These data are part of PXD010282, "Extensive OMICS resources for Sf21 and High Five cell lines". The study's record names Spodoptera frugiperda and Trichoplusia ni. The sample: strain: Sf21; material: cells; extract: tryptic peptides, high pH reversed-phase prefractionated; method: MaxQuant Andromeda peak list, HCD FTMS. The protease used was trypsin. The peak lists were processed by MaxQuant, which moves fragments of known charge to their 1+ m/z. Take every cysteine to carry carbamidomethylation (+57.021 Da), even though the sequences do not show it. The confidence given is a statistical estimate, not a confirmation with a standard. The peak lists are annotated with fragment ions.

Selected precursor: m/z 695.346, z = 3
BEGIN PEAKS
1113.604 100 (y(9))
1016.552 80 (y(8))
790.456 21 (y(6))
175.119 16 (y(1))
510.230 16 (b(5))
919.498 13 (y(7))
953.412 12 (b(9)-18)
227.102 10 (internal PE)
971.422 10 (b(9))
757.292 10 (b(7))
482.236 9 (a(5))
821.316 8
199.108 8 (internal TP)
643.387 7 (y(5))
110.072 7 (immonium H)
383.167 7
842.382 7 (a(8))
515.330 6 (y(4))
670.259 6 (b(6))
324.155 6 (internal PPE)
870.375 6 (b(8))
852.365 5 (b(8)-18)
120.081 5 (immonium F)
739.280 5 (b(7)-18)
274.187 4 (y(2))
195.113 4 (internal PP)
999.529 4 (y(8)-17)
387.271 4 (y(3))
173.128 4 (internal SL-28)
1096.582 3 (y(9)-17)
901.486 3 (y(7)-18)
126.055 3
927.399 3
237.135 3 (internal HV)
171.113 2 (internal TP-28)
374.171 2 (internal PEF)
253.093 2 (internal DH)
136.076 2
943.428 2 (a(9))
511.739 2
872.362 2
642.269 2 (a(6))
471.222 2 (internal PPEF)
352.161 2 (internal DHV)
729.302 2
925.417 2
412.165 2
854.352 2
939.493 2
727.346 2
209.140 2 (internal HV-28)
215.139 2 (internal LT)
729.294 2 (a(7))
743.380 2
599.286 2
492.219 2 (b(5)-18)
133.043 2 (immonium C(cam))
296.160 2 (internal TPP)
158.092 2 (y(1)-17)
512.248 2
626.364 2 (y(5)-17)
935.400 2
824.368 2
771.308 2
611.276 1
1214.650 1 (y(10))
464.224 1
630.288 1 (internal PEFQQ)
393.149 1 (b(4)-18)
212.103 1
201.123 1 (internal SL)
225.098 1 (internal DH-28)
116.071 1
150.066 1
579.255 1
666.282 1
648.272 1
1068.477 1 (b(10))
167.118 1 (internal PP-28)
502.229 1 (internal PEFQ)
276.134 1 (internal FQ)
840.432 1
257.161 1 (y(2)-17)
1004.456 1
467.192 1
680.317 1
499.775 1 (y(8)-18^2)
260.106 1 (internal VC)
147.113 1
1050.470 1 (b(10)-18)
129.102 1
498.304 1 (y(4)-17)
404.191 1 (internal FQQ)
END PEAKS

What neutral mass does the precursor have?
Result 2083.016 Da; calc: (m/z − 1.00728) × 3.

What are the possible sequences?
GTDHVCSLTPPEFQQLVR
Confidence: very high

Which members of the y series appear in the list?
y1, y2, y3, y4, y5, y6, y7, y8, y9 and y10.

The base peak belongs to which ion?
Assignment for m/z 1113.604: y(9), i.e. the last 9 residues (PPEFQQLVR), charge 1+.

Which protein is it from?
N-acetylneuraminate-9-phosphate synthase (LOC118274240, A0A2H1WCK3, Spodoptera frugiperda), residues 245 to 262.